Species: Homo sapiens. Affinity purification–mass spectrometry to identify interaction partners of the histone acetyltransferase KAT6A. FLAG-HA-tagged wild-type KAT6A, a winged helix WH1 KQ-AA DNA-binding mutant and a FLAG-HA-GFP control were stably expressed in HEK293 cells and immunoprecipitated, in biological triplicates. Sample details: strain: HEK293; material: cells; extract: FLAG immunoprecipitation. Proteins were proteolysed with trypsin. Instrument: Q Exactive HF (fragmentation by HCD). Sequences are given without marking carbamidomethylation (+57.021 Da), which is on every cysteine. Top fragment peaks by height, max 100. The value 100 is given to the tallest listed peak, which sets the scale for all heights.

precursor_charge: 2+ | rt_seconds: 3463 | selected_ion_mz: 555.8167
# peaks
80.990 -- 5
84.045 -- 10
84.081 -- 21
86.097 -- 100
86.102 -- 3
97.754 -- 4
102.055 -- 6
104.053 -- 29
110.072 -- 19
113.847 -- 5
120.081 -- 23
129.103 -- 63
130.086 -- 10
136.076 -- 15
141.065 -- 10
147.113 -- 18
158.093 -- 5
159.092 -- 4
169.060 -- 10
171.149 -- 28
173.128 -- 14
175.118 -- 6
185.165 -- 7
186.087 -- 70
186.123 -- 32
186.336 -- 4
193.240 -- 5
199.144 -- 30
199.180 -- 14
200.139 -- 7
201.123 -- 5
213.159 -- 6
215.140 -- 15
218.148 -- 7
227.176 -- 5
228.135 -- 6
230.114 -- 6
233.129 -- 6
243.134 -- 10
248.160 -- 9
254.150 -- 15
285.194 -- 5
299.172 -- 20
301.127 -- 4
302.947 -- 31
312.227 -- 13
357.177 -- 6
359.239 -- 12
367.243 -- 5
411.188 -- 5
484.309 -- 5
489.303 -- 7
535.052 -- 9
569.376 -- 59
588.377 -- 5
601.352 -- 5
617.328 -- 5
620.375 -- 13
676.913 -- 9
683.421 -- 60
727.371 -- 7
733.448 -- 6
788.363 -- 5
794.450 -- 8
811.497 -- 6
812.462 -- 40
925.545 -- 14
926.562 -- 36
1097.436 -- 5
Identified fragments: 359.239: y3 +RLA; 569.376: y5 +PI; 285.194: y5++; 683.421: y6 +N; 812.462: y7 +E; 925.545: y8 +L; 186.087: b2 +AN; 299.172: b3 +L; 794.450: y7-H2O; 169.060: b2-NH3; 411.188: b4-NH3; 158.093: a2; 357.177: internal NLE; 367.243: internal PIR; 84.045: imm. E-H2O; 86.097: imm. L/I; 102.055: imm. E
Top hit: ANLENPIRLA
Confidence in the match: confident, 99%
PTMs: none | Calculated monoisotopic mass: 1109.6193 Da | Mass error: -0.4 ppm | Explained intensity: 41% | Bond coverage: 5 of 9 | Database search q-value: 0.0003 | Protein match: Pyruvate dehydrogenase protein X component, mitochondrial (PDHX, O00330) | Taxon: Homo sapiens | Observed mass: 1109.619 Da | Residues the ladder does not order: A1-N2, P6-I7, R8-A10